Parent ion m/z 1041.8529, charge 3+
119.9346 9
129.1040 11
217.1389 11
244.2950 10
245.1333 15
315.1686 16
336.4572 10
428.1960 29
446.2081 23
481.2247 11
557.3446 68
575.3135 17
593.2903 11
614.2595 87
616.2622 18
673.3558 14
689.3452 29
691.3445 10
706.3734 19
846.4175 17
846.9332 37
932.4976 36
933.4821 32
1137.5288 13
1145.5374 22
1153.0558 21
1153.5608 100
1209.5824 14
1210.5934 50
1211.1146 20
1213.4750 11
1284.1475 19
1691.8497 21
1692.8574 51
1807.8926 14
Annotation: 557.34 y5, 932.50 y8, 1209.58 y10, 1691.85 y16, 846.42 y16^2, 1153.06 y22^2, 245.13 b2, 446.21 b4, 706.37 b6, 129.10 y1-H2O, 428.20 b4-H2O, 689.35 b6-NH3, 217.14 a2, 315.17 int. NSL, 614.26 int. PGSWAD
Potential peptides:
1) IMNSLFLPGSWADPGSAAVNYPYDPNKAK [0.90]
PTMs: none
Formula: C143H211N35O42S
Calculated mass: 3122.5172 Da
Explained intensity: 47%
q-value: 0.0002
Species: Acididesulfobacillus acetoxydans
Precursor neutral mass: 3122.537 Da
Order taken from the database: I1-M2, N3-S4, L5-F6, P8-D13, P14-V19, N20-Y21, P22-D24, P25-K29

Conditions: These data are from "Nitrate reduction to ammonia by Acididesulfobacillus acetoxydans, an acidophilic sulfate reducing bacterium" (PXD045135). Source species: Acididesulfobacillus acetoxydans. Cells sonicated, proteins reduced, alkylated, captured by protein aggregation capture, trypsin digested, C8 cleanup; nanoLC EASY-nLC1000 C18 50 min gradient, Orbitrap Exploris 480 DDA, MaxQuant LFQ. Sample conditions: strain: DSM 29876; material: cells; medium: anoxic basal medium with glycerol and yeast extract; time: mid-exponential phase; treatment: sulfate as electron acceptor (20 mM sulfate). Enzymatic digestion was performed using trypsin. Fragmentation: HCD; instrument: Orbitrap Exploris 480.